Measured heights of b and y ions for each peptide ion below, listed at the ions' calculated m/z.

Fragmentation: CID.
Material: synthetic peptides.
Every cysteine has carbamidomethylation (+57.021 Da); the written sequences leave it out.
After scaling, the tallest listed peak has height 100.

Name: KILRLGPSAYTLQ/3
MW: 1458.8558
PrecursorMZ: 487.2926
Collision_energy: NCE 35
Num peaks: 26
147.076 16 y1
178.139 1 b3 2+
242.186 4 b2
256.189 2 b4 2+
260.160 13 y2
341.242 21 b6 2+
355.270 4 b3
361.208 2 y3
433.285 9 b8 2+
468.803 93 b9 2+
511.371 2 b4
524.271 1 y4
550.335 2 b10 2+
553.304 4 y10 2+
595.309 3 y5
600.859 11 b11 2+
609.846 10 y11 2+
624.456 2 b5
657.401 100 b12 2+
666.388 17 y12 2+
681.477 3 b6
682.341 1 y6
778.530 1 b7
779.393 1 y7
865.562 1 b8
949.499 1 y9

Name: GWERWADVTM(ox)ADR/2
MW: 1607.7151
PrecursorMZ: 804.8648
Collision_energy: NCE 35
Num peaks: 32
244.108 1 b2
290.146 1 y2
361.183 1 y3
373.151 1 b3
393.688 1 b6 2+
412.184 1 y7 2+
447.703 1 y8 2+
451.201 1 b7 2+
508.218 1 y4
529.252 6 b4
540.743 1 y9 2+
551.259 1 b9 2+
609.266 4 y5
618.793 9 y10 2+
660.296 1 b11 2+
683.314 2 y11 2+
708.334 61 y6
715.331 2 b5
717.809 1 b12 2+
776.354 5 y12 2+
786.368 20 b6
823.361 3 y7
894.399 3 y8
901.395 100 b7
1000.464 7 b8
1080.478 8 y9
1101.511 2 b9
1236.579 1 y10
1248.547 1 b10
1319.584 2 b11
1365.622 1 y11
1434.611 19 b12

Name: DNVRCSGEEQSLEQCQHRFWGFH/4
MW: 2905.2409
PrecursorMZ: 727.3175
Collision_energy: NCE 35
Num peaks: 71
230.077 4 b2
243.127 2 b4 2+
273.627 1 y4 2+
283.810 2 y6 3+
303.145 2 y2
323.142 1 b5 2+
329.146 5 b3
329.496 5 y7 3+
347.161 1 y5 2+
360.167 4 y3
372.182 2 y8 3+
395.169 2 b7 2+
425.211 6 y6 2+
425.526 6 y9 3+
459.690 7 b8 2+
468.212 4 y10 3+
485.247 9 b4
493.741 5 y7 2+
511.226 3 y11 3+
524.212 13 b9 2+
546.246 7 y4
548.921 9 y12 3+
557.770 7 y8 2+
577.932 6 y13 3+
588.241 11 b10 2+
631.757 19 b11 2+
637.785 13 y9 2+
645.277 25 b5
686.618 9 b17 3+
693.314 18 y5
701.815 28 y10 2+
706.646 37 y16 3+
732.309 8 b6
752.820 6 b13 2+
754.664 10 y18 3+
766.336 55 y11 2+
787.675 11 b19 3+
789.331 20 b7
808.008 7 y19 3+
816.850 5 b14 2+
822.878 59 y12 2+
849.415 11 y6
849.701 11 b20 3+
860.042 14 y20 3+
866.394 100 y13 2+
868.708 15 b21 3+
893.064 4 y21 3+
896.865 5 b15 2+
917.731 45 b22 3+
918.373 56 b8
930.423 31 y14 2+
960.894 6 b16 2+
986.474 12 y7
994.945 11 y15 2+
1029.424 4 b17 2+
1047.416 20 b9
1059.466 4 y16 2+
1087.977 3 y17 2+
1107.474 1 b18 2+
1114.533 1 y8
1131.493 1 y18 2+
1175.475 5 b10
1181.008 2 b19 2+
1211.508 1 y19 2+
1262.507 3 b11
1274.564 1 y9
1289.559 1 y20 2+
1375.591 2 b12
1402.622 1 y10
1504.633 1 b13
1792.723 1 b15

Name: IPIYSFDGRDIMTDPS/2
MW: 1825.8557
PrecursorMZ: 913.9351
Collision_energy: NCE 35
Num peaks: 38
318.130 3 y3
324.228 1 b3
419.177 1 y4
467.719 1 y8 2+
487.292 1 b4
496.229 1 y9 2+
525.274 1 b9 2+
550.218 3 y5
574.324 1 b5
582.788 1 b10 2+
627.277 1 y11 2+
639.330 3 b11 2+
663.302 1 y6
704.850 4 b12 2+
721.392 1 b6
752.325 1 y13 2+
755.374 2 b13 2+
778.329 1 y7
808.867 1 y14 2+
812.887 100 b14 2+
836.419 6 b7
857.393 5 y15 2+
861.414 4 b15 2+
893.440 1 b8
934.430 1 y8
991.451 6 y9
1049.542 2 b9
1106.478 3 y10
1164.568 5 b10
1253.547 3 y11
1277.652 12 b11
1340.579 5 y12
1408.693 10 b12
1503.642 4 y13
1509.741 6 b13
1616.726 1 y14
1624.768 19 b14
1713.779 1 y15

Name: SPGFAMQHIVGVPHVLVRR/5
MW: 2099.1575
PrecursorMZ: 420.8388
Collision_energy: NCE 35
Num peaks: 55
144.101 1 y3 3+
166.114 1 y2 2+
175.119 17 y1
185.092 39 b2
242.114 10 b3
260.505 8 y6 3+
272.190 4 y4 2+
292.856 71 y7 3+
321.724 26 y5 2+
331.220 5 y2
377.908 27 y10 3+
389.182 14 b4
390.254 24 y6 2+
415.603 1 y11 3+
428.692 36 b8 2+
430.288 4 y3
438.780 79 y7 2+
460.219 9 b5
461.289 54 y12 3+
485.234 14 b9 2+
488.314 12 y8 2+
503.976 100 y13 3+
516.825 53 y9 2+
519.938 10 b15 3+
534.768 5 b10 2+
543.373 7 y4
547.656 76 y14 3+
557.633 4 b16 3+
563.279 30 b11 2+
566.359 28 y10 2+
591.260 5 b6
612.813 6 b12 2+
620.358 7 y16 3+
622.901 17 y11 2+
639.365 4 y17 3+
642.441 3 y5
661.340 2 b13 2+
671.716 2 y18 3+
691.431 13 y12 2+
719.318 3 b7
755.460 2 y13 2+
779.403 1 b15 2+
779.500 1 y6
835.945 1 b16 2+
856.377 2 b8
856.499 2 y15 2+
876.553 1 y7
885.480 1 b17 2+
958.544 1 y17 2+
969.461 1 b9
975.621 1 y8
1068.530 1 b10
1125.551 1 b11
1131.711 1 y10
1224.619 1 b12

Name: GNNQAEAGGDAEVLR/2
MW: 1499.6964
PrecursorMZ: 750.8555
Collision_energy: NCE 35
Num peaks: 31
286.115 2 b3
288.203 10 y2
380.203 6 y7 2+
387.271 14 y3
414.173 7 b4
444.233 1 y9 2+
485.210 11 b5
508.754 1 y10 2+
516.314 14 y4
544.273 1 y11 2+
587.351 19 y5
608.302 5 y12 2+
614.253 17 b6
665.323 20 y13 2+
685.290 19 b7
702.378 10 y6
722.345 1 y14 2+
742.311 29 b8
759.400 24 y7
799.333 3 b9
816.421 100 y8
887.458 92 y9
914.360 7 b10
985.397 5 b11
1016.501 63 y10
1087.538 47 y11
1114.440 10 b12
1213.508 11 b13
1215.596 7 y12
1326.592 12 b14
1329.639 1 y13

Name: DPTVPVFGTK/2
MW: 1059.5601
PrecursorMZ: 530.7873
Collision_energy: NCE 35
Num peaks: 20
213.087 3 b2
248.160 1 y2
305.182 1 y3
314.135 6 b3
324.689 8 y6 2+
374.224 1 y7 2+
413.203 15 b4
424.747 1 y8 2+
452.250 1 y4
473.274 4 y9 2+
510.256 1 b5
551.319 1 y5
609.324 1 b6
648.372 100 y6
747.440 8 y7
756.393 1 b7
813.414 1 b8
848.488 8 y8
914.462 1 b9
945.540 1 y9

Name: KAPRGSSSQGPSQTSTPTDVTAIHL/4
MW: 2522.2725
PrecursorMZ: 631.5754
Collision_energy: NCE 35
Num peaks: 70
200.139 1 b2
227.145 1 y4 2+
227.150 1 b4 2+
228.798 1 b7 3+
269.161 4 y2
277.668 1 y5 2+
297.192 1 b3
300.495 1 b9 3+
319.502 1 b10 3+
327.203 1 y6 2+
351.853 1 b11 3+
380.863 1 b12 3+
382.245 6 y3
384.716 1 y7 2+
386.209 1 b8 2+
423.550 2 b13 3+
435.240 1 y8 2+
450.238 1 b9 2+
453.282 9 y4
453.293 9 b4
457.232 17 b14 3+
478.749 1 b10 2+
483.766 46 y9 2+
486.243 4 b15 3+
510.315 1 b5
519.925 15 b16 3+
527.275 1 b11 2+
534.290 10 y10 2+
552.276 2 b17 3+
554.330 15 y5
570.791 2 b12 2+
577.806 1 y11 2+
585.959 8 b18 3+
597.347 1 b6
634.821 2 b13 2+
653.398 5 y6
657.324 7 b20 3+
684.379 1 b7
685.345 13 b14 2+
691.007 14 b21 3+
714.686 12 b22 3+
728.861 17 b15 2+
735.875 1 y14 2+
743.036 1 y22 3+
768.425 5 y7
771.411 4 b8
779.384 100 b16 2+
784.402 1 y15 2+
798.067 16 b24 3+
799.066 11 y24 3+
812.912 1 y16 2+
869.473 3 y8
876.942 1 y17 2+
878.435 3 b18 2+
899.469 1 b9
920.458 1 y18 2+
935.948 8 b19 2+
956.491 1 b10
963.974 1 y19 2+
966.525 33 y9
985.482 3 b20 2+
1007.490 1 y20 2+
1053.544 1 b11
1067.573 3 y10
1071.525 2 b22 2+
1128.067 1 b23 2+
1154.605 1 y11
1162.578 1 y23 2+
1198.096 1 y24 2+
1255.653 1 y12

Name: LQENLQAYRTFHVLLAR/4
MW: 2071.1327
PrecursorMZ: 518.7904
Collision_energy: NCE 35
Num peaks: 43
175.119 2 y1
180.124 1 y3 2+
242.150 71 b2
246.156 2 y2
285.845 1 y7 3+
286.200 7 y5 2+
354.729 17 y6 2+
359.240 26 y3
371.193 12 b3
371.561 12 y9 3+
425.916 8 y10 3+
428.264 4 y7 2+
449.595 24 y11 3+
472.324 66 y4
478.787 4 y8 2+
485.235 6 b4
492.281 43 y12 3+
501.256 58 b12 3+
529.975 26 y13 3+
556.838 7 y9 2+
558.793 2 b9 2+
567.990 100 y14 3+
571.393 33 y5
598.320 8 b5
638.370 20 y10 2+
673.888 39 y11 2+
682.852 5 b11 2+
708.452 11 y6
726.378 2 b6
737.917 32 y12 2+
794.460 12 y13 2+
797.415 1 b7
800.915 3 b13 2+
851.481 4 y14 2+
855.520 1 y7
857.457 3 b14 2+
913.999 1 b15 2+
916.002 1 y15 2+
956.568 1 y8
960.479 1 b8
1116.580 1 b9
1217.627 1 b10
1364.696 1 b11

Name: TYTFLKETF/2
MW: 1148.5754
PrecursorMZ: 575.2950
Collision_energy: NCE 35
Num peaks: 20
166.086 6 y1
265.118 32 b2
267.134 7 y2
366.166 10 b3
377.710 1 b6 2+
392.716 1 y6 2+
396.177 3 y3
442.232 1 b7 2+
443.239 5 y7 2+
492.755 14 b8 2+
513.234 4 b4
524.271 22 y4
626.318 9 b5
637.356 21 y5
754.413 5 b6
784.424 27 y6
883.456 11 b7
885.472 100 y7
984.504 38 b8
1048.535 1 y8

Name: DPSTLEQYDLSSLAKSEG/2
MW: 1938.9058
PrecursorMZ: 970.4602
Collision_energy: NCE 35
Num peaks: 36
292.114 4 y3
300.119 4 b3
401.167 5 b4
420.209 26 y4
491.246 19 y5
514.251 13 b5
585.288 8 y11 2+
604.330 10 y6
643.293 30 b6
649.317 7 y12 2+
691.362 29 y7
770.380 6 y14 2+
771.352 25 b7
778.394 37 y8
820.904 4 y15 2+
864.420 23 y16 2+
868.423 32 b16 2+
891.478 26 y9
912.947 16 y17 2+
932.944 100 b17 2+
934.415 55 b8
1006.505 38 y10
1049.442 21 b9
1162.526 48 b10
1169.568 39 y11
1249.558 30 b11
1297.627 26 y12
1336.590 12 b12
1426.670 43 y13
1449.674 21 b13
1520.712 46 b14
1539.754 14 y14
1640.801 7 y15
1648.807 9 b15
1727.833 1 y16
1735.839 4 b16

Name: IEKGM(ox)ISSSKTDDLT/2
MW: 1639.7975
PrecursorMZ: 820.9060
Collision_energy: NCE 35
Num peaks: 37
243.134 1 b2
348.177 1 y3
371.229 2 b3
388.205 1 b7 2+
390.193 1 y7 2+
428.250 2 b4
463.203 1 y4
475.237 1 b9 2+
477.225 1 y9 2+
539.284 3 b10 2+
564.251 2 y5
575.286 6 b5
589.808 4 b11 2+
607.284 1 y11 2+
635.795 1 y12 2+
647.321 23 b12 2+
688.370 20 b6
692.346 7 y6
699.843 44 y13 2+
704.835 48 b13 2+
761.377 100 b14 2+
764.364 7 y14 2+
775.402 7 b7
779.378 12 y7
862.434 4 b8
866.410 7 y8
949.466 5 b9
953.442 17 y9
1066.526 6 y10
1077.561 7 b10
1178.609 2 b11
1213.562 2 y11
1270.583 12 y12
1293.635 4 b12
1398.678 1 y13
1408.662 2 b13
1527.721 1 y14